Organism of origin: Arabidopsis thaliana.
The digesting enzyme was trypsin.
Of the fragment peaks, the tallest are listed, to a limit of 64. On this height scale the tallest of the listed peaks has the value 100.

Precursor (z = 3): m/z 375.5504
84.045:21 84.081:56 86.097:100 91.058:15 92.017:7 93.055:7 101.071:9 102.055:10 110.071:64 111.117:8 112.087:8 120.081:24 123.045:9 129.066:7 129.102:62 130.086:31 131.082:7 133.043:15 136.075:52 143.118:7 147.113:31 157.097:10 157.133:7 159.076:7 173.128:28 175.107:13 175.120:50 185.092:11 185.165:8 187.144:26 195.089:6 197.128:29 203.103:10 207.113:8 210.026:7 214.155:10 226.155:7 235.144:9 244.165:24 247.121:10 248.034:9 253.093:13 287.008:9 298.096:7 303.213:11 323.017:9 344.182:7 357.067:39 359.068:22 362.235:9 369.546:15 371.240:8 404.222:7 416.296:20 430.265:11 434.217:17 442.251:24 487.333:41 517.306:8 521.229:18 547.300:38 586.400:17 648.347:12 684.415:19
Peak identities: immonium Q-17 84.045, immonium K-17 84.081, immonium L/I 86.097, a1 101.071, immonium H 110.071, immonium R-17 112.087, immonium C(cam) 133.043, y1 175.120, a2 214.155, y2 303.213, y6(2+) 362.235, precursor-18(3+) 369.546, y3 416.296, y7(2+) 442.251, y4 487.333, b4-18 521.229, y5 586.400
Call: QIC(+57.02)HVALKR
Probability correct: 99%
Chemical formula: C48H85N17O12S
Theoretical neutral mass: 1123.6284 Da
Matched intensity: 40%
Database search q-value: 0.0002
Order taken from the database: Q1-I2